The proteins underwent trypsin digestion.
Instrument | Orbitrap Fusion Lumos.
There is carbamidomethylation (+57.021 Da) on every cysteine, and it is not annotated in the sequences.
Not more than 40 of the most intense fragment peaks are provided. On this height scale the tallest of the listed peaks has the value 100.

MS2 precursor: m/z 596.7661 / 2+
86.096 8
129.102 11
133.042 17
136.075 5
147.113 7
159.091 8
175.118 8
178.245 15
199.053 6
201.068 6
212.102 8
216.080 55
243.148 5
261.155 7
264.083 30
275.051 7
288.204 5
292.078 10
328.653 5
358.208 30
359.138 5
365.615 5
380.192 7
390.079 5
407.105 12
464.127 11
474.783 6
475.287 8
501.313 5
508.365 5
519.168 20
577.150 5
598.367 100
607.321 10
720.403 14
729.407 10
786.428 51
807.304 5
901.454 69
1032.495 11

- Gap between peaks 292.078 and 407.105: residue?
  Gap: 115.027 | Match: aspartate (D) | Residue mass: 115.027

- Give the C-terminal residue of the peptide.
  It is arginine (R).

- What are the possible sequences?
  CMDGMPVNIR
Assignment confidence: confident, 99%

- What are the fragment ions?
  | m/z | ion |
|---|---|
| 86.096 | immonium L/I |
| 133.042 | a1 |
| 175.118 | y1 |
| 264.083 | a2 |
| 288.204 | y2 |
| 292.078 | b2 |
| 407.105 | b3 |
| 464.127 | b4 |
| 501.313 | y4 |
| 577.150 | b5-H2O |
| 598.367 | y5 |
| 729.407 | y6 |
| 786.428 | y7 |
| 901.454 | y8 |
| 1032.495 | y9 |